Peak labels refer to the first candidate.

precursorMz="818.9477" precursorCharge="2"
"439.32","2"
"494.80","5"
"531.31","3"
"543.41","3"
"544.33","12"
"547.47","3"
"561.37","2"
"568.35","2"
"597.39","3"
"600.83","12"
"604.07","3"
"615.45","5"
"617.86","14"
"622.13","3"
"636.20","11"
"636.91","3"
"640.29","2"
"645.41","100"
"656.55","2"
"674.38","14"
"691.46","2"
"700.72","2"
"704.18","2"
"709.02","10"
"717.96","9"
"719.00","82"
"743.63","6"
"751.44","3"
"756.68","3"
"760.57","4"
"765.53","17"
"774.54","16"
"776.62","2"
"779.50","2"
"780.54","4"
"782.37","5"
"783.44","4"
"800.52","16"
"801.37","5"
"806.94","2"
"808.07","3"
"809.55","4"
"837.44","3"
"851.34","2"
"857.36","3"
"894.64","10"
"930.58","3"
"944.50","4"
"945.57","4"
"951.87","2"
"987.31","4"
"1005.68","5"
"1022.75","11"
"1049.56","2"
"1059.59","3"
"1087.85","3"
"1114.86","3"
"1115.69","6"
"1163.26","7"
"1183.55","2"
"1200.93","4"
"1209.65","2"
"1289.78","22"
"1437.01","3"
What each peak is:
645.41,y13++
719.00,y14++
1289.78,y13
765.53,b15-H2O++
800.52,b8
774.54,b15++
1022.75,y10
709.02,b14-H2O++
894.64,y9
717.96,b14++
743.63,b7
801.37,b8 isotope
615.45,b6
1005.68,y10-NH3
780.54,y7
1437.01,y14
597.39,b6-H2O
439.32,y4
Assignment: SIFPGIQGGPLMHVIA [0.99]
Formula: C76H121N19O19S; Calculated mass: 1635.8807 Da; Precursor error: +0.1 ppm; Bonds covered: 9 of 15; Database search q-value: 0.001; Species: Bacillus subtilis; Measured neutral mass: 1635.881 Da

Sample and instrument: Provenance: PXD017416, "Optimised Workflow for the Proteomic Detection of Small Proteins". Sample source (organism): Bacillus subtilis subsp. subtilis str. 168. Recorded for this sample: strain: 168 trp+; material: cells; extract: trypsin digest; method: LTQ Orbitrap Elite, CID. Digestion was done with trypsin. MS2 fragmentation method: CID. MS2 resolution: low (0.5 m/z tolerance).